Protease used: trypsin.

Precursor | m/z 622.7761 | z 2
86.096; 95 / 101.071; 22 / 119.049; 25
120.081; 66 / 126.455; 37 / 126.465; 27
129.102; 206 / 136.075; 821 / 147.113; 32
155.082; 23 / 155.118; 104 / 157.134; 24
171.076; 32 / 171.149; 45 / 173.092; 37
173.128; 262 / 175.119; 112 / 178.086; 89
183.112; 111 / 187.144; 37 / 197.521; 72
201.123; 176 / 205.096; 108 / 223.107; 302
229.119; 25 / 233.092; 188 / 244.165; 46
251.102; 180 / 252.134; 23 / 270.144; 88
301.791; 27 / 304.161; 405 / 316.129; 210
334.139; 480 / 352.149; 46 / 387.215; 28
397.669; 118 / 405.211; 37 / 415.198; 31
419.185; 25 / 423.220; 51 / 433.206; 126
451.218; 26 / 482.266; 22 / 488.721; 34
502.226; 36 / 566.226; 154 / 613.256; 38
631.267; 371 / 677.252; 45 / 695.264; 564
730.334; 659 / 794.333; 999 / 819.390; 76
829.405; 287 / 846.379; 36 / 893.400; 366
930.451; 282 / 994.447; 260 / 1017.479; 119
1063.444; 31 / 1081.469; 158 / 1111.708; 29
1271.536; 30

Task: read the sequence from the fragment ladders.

For the precursor at m/z 622.7761 in charge state 2+, the neutral mass is 1243.538 Da.

y ladder, read from the C-terminal end, beginning with water plus a proton (19.018):
y1 175.119: +156.101 = R
y2 304.161: +129.042 = E
y3 419.185: +115.024 = D
y4 566.226: +147.041 = M(+15.99)
y5 695.264: +129.038 = E
y6 794.333: +99.069 = V
y7 893.400: +99.067 = V
y8 994.447: +101.047 = T
y9 1081.469: +87.022 = S
What is left from the last y ion to MH+: 163.08 = Y

b series, N-terminal residue first, counted from a proton (1.007):
b2 251.102: +250.095 = a mass that would fit S + Y
b3 352.149: +101.047 = T
b4 451.218: +99.069 = V

Calculated mass 1243.539 Da; matched peptide YSTVVEM[+15.9949]DER.

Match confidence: 0.99
Peak identities: 794.333 -> y6, 136.075 -> Y immonium, 730.334 -> y6-CH4SO, 695.264 -> y5, 334.139 -> b3-H2O, 304.161 -> y2, 631.267 -> y5-CH4SO, 893.400 -> y7, 223.107 -> a2, 829.405 -> y7-CH4SO, 930.451 -> y8-CH4SO, 173.128 -> int. TV-CO, 994.447 -> y8, 233.092 -> b2-H2O, 251.102 -> b2, 201.123 -> int. TV, 1081.469 -> y9, 566.226 -> y4, 433.206 -> b4-H2O, 1017.479 -> y9-CH4SO, 397.669 -> y6(2+), 175.119 -> y1, 183.112 -> int. TV-H2O, 423.220 -> a4, 352.149 -> b3, 677.252 -> y5-H2O, 502.226 -> y4-CH4SO, 488.721 -> y8-H2O(2+), 451.218 -> b4, 229.119 -> int. VE, 419.185 -> y3